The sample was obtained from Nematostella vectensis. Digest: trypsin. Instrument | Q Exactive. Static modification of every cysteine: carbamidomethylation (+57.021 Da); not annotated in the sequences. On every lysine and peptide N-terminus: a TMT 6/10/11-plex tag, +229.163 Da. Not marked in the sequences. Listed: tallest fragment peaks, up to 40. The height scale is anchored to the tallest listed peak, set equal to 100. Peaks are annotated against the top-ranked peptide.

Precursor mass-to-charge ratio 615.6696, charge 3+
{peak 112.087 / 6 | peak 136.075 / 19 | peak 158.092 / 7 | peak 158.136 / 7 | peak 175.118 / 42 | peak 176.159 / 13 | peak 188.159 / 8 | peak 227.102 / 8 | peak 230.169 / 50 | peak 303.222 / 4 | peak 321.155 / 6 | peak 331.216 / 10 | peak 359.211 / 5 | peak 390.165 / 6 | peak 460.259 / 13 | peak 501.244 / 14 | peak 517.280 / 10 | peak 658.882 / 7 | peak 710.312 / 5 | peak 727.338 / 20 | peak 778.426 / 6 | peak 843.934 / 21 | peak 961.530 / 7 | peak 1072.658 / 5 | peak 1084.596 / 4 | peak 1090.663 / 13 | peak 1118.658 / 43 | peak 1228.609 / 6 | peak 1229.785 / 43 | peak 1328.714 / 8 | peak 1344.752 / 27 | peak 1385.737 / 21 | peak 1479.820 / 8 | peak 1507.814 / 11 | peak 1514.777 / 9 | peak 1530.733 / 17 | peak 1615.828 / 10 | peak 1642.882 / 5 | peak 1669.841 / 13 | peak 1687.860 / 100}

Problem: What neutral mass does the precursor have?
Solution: With 1.00728 as the proton mass, (m/z − 1.00728) × 3 = 1843.987 Da.

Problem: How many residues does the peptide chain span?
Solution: 11 residues long.

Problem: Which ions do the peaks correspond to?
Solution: 175.118 y1 +R | 501.244 y3 +YY | 727.338 y5 +PE | 1084.596 y6 +K | 1328.714 y8 +PF | 1385.737 y9 +G | 1514.777 y10 +E | 331.216 b1 +T | 460.259 b2 +E | 517.280 b3 +G | 1118.658 b6 +PFK | 1344.752 b8 +PE | 1507.814 b9 +Y | 158.092 y1-NH3 | 321.155 y2-NH3 | 710.312 y5-NH3 | 303.222 a1 | 1090.663 a6 | 1479.820 a9 | 227.102 int PE | 390.165 int PEY | 112.087 imm R-NH3 | 136.075 imm Y | 230.169 tag ion

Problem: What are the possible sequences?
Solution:
#1 TEGPFKPEYYR, 99%

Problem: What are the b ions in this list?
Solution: b1, b2, b3, b6, b8 and b9.

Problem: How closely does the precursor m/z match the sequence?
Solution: theoretical_mz=615.6698; error=-0.2 ppm.

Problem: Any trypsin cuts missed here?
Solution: None.